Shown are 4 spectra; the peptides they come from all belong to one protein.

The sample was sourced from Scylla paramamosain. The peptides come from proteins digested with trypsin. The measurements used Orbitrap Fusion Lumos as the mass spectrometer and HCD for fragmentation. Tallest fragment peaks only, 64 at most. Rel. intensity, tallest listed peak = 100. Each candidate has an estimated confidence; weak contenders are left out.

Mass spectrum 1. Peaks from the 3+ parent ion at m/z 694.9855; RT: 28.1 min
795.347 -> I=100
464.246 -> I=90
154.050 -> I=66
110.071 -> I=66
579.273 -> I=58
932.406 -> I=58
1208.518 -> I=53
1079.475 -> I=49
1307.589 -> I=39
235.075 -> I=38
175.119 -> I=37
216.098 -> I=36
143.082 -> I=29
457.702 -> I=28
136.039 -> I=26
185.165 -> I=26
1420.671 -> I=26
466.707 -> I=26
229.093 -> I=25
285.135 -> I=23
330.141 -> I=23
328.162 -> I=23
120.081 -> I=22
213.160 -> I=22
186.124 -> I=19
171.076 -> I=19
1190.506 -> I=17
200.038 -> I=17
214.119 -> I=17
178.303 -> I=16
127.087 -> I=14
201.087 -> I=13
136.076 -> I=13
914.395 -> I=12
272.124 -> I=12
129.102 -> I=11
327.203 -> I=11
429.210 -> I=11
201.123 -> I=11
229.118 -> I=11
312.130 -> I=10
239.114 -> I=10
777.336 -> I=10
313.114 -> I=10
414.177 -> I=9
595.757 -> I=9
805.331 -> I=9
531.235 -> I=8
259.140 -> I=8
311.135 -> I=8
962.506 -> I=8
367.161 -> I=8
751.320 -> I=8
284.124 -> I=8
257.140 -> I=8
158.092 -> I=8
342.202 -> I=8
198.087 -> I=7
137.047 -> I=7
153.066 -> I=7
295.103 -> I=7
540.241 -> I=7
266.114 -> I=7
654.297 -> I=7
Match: SM(ox)TNNVLVEFHTDDSTTR
Reliability: 0.99
Peaks accounted for:
ion	m/z
y7	795.347
y4	464.246
imm H	110.071
y5	579.273
y8	932.406
y10	1208.518
y9	1079.475
y11	1307.589
b2	235.075
y1	175.119
internal-TN	216.098
y8-H2O(2+)	457.702
internal-VL-CO	185.165
y12	1420.671
y8(2+)	466.707
internal-NN	229.093
internal-FH	285.135
internal-TNN	330.141
internal-NNV	328.162
imm F	120.081
internal-VL	213.160
internal-NV-CO	186.124
b2-CH4SO	171.076
y10-H2O	1190.506
internal-NV	214.119
y8-H2O	914.395
b3-CH4SO	272.124
internal-NVL	327.203
internal-TNNV	429.210
internal-VE-CO	201.123
internal-VE	229.118
internal-TNN-H2O	312.130
internal-HT	239.114
y7-H2O	777.336
internal-EFH	414.177
y10-H2O(2+)	595.757
y9-H2O(2+)	531.235
y2-NH3	259.140
internal-FH-CO	257.140
y1-NH3	158.092
internal-LVE	342.202
internal-TN-H2O	198.087
y9(2+)	540.241
y11(2+)	654.297

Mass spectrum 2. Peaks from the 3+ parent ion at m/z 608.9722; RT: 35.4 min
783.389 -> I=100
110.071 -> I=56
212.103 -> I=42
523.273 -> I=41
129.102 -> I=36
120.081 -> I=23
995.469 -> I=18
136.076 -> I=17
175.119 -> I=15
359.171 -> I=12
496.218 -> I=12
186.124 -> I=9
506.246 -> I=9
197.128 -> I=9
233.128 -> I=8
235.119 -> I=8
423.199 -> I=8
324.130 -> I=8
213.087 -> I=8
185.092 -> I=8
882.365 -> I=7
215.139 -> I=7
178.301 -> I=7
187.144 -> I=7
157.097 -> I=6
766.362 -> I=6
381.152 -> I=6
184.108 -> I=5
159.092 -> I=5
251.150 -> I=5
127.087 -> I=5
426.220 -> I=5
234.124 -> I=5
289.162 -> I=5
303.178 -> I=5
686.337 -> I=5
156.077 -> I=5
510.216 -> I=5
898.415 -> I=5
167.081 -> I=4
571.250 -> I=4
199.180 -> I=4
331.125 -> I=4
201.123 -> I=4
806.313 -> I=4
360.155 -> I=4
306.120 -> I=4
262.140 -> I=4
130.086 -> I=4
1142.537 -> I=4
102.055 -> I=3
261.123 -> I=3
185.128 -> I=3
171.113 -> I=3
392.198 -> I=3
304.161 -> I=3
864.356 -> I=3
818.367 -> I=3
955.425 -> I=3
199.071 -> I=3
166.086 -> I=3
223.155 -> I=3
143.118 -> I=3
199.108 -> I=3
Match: GVITTPNFPDPYPHNR
Reliability: 0.99
Peaks accounted for:
ion	m/z
y6	783.389
imm H	110.071
internal-PN	212.103
y4	523.273
a2	129.102
imm F	120.081
y8	995.469
imm Y	136.076
y1	175.119
internal-PNF	359.171
y4-NH3	506.246
internal-IT-H2O	197.128
internal-PY-CO	233.128
internal-PH	235.119
internal-PD	213.087
internal-PD-CO	185.092
internal-IT	215.139
internal-IT-CO	187.144
b2	157.097
y6-NH3	766.362
internal-PN-CO	184.108
y3	426.220
y2	289.162
y5	686.337
y7	898.415
internal-PNFPD	571.250
internal-FPD	360.155
y4(2+)	262.140
y9	1142.537
internal-PY	261.123
internal-TP-CO	171.113
y6(2+)	392.198
internal-TP	199.108

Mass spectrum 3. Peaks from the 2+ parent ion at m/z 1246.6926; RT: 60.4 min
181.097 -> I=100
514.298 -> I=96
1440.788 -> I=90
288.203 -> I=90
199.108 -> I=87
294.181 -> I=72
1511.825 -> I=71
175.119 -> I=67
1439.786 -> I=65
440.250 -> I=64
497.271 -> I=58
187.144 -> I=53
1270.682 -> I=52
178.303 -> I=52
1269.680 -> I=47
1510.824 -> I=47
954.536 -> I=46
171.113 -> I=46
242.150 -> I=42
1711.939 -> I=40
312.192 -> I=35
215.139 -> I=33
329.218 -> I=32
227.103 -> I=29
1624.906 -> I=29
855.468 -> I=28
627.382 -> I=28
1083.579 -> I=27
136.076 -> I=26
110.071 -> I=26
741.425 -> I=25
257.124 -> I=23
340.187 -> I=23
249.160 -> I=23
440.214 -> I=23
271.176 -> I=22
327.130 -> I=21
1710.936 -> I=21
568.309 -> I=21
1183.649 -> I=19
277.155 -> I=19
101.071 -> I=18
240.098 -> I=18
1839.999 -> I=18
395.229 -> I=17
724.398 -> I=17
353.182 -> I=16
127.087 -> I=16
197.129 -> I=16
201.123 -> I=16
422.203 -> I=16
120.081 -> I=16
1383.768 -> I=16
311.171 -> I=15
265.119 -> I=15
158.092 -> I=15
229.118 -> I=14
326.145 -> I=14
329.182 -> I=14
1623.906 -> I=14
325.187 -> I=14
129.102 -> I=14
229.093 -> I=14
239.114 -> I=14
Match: TLPTLQQSLAGLSVEVNNLPELR
Reliability: 0.99
Peaks accounted for:
ion	m/z
internal-PT-H2O	181.097
y4	514.298
y13 iso1	1440.788
y2	288.203
internal-PT	199.108
b3-H2O	294.181
y14 iso1	1511.825
y1	175.119
y13	1439.786
internal-PTLQ	440.250
y4-NH3	497.271
a2	187.144
y11 iso1	1270.682
y11	1269.680
y14	1510.824
y8	954.536
internal-GL	171.113
internal-LQ	242.150
y16 iso1	1711.939
b3	312.192
b2	215.139
internal-PE	227.103
y7	855.468
y5	627.382
y9	1083.579
y6	741.425
internal-QQ	257.124
internal-LPE	340.187
y2-NH3	271.176
y16	1710.936
internal-PTLQQ	568.309
imm Q	101.071
b4-H2O	395.229
y6-NH3	724.398
b2-H2O	197.129
internal-SL	201.123
internal-QSL-H2O	311.171
y1-NH3	158.092
internal-VE	229.118
internal-QSL	329.182
y15	1623.906
internal-NLP	325.187
internal-NN	229.093

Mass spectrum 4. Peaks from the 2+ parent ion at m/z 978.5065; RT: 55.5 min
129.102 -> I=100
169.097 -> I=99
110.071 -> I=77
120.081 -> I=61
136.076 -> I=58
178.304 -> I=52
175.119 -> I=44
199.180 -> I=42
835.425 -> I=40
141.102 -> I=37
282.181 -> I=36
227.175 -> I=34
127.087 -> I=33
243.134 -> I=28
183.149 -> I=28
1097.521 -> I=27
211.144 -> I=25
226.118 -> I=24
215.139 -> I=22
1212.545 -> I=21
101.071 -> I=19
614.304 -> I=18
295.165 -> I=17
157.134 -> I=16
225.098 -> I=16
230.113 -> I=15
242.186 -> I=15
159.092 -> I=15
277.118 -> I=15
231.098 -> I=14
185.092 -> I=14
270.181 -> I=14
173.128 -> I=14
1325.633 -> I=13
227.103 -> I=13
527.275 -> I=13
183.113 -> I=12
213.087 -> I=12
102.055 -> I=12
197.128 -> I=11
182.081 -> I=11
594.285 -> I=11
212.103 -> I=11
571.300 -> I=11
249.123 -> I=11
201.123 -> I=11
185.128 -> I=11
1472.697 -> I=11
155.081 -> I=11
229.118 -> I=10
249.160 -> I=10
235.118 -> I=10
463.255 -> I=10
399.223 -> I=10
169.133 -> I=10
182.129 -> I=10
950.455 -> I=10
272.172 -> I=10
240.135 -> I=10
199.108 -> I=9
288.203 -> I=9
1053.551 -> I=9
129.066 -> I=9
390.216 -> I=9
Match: IKLEFLDFDLQGSSSTR
Reliability: 0.95
Peaks accounted for:
ion	m/z
imm F	120.081
y1	175.119
y8	835.425
y10	1097.521
y11	1212.545
imm Q	101.071
b2	242.186
y12	1325.633
imm E	102.055
y6	594.285
y13	1472.697
y9	950.455

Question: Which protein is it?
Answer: Cubilin (O3P69_001286, A0AAW0URK2).